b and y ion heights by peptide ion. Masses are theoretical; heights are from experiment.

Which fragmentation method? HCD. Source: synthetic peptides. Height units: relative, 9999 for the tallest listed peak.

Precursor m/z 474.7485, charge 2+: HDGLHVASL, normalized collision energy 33
```text
110.071(3364) imm H
132.102(2571) y1+
219.134(2018) y2+
253.093(809) b2+
280.632(9999) b5++
290.171(420) y3+
310.115(209) b3+
330.167(4050) b6++
365.685(1874) b7++
409.201(680) b8++
423.199(3047) b4+
560.258(5927) b5+
659.326(665) b6+
817.395(426) b8+
```

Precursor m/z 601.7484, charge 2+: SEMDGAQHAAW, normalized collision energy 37
```text
205.097(3159) y1+
217.082(9999) b2+
276.134(713) y2+
348.122(176) b3+
463.149(150) b4+
464.185(391) b9++
484.230(2593) y4+
591.208(304) b6+
740.347(1451) y7+
855.374(1764) y8+
927.362(706) b9+
986.415(790) y9+
998.400(334) b10+
```

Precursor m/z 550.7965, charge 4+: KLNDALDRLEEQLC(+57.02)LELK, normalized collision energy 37
```text
147.113(3374) y1+
236.132(122) b4++
242.186(1730) b2+
251.665(190) y4++
260.197(5776) y2+
271.650(65) b5++
331.681(942) y5++
356.229(983) b3+
388.223(368) y6++
389.239(2293) y3+
463.756(1432) b8++
471.256(4326) b4+
502.324(5288) y4+
520.298(774) b9++
542.293(2372) b5+
577.310(165) y14+++
584.820(5034) b10++
649.341(6908) b11++
655.377(313) b6+
662.354(9999) y5+
691.361(293) y17+++
713.370(5029) b12++
715.887(84) y11++
769.912(656) b13++
770.404(999) b7+
773.401(708) y12++
775.438(2719) y6+
829.943(236) y13++
849.928(104) b14++
903.497(164) y7+
926.505(208) b8+
1168.632(340) b10+
1297.675(981) b11+
1425.733(124) b12+
```

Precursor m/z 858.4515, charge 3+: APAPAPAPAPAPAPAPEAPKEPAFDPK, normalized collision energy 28
```text
147.113(520) y1+
169.097(2274) b2+
180.100(84) y3++
240.134(1719) b3+
244.166(9999) y2+
337.187(4182) b4+
359.193(264) y3+
408.224(3181) b5+
505.277(2212) b6+
514.774(481) y9++
550.293(511) y10++
576.314(2517) b7+
663.340(2939) y12++
673.367(745) b8+
674.351(1255) y6+
698.859(169) y13++
744.404(1715) b9+
747.385(2729) y14++
803.393(380) y7+
831.430(1712) y16++
841.457(596) b10+
912.494(2595) b11+
915.475(1891) y18++
950.502(729) b21++
950.994(848) y19++
999.520(3076) y20++
1028.541(1484) y9+
1035.039(281) y21++
1080.584(2678) b13+
1083.565(3088) y22++
1099.578(296) y10+
1119.084(262) y23++
1165.594(2744) b25++
1167.610(674) y24++
1203.129(270) y25++
1248.674(1196) b15+
1325.674(1465) y12+
1396.711(208) y13+
1493.763(707) y14+
1545.806(280) b18+
```

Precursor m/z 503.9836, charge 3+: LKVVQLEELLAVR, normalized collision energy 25
```text
175.119(1131) y1+
229.658(1350) y4++
242.186(1052) b2+
274.187(1887) y2+
284.694(679) b5++
286.200(1095) y5++
345.224(9853) y3+
405.758(1077) b7++
440.323(742) b4+
458.309(9999) y4+
470.279(1958) b8++
471.785(333) y8++
526.821(1152) b9++
535.814(428) y9++
568.382(1745) b5+
571.393(4231) y5+
681.466(1772) b6+
698.930(489) y12++
700.435(5082) y6+
810.508(1337) b7+
829.478(1932) y7+
939.551(3781) b8+
942.562(633) y8+
1052.635(1700) b9+
```

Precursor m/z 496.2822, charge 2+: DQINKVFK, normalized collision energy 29
```text
147.113(4025) y1+
244.093(9999) b2+
294.181(3930) y2+
349.695(46) b6++
357.177(939) b3+
374.739(547) y6++
393.250(1344) y3+
423.229(41) b7++
438.769(3130) y7++
471.220(454) b4+
521.345(812) y4+
599.315(565) b5+
635.388(4743) y5+
698.383(2280) b6+
748.472(7089) y6+
845.452(1551) b7+
876.530(49) y7+
```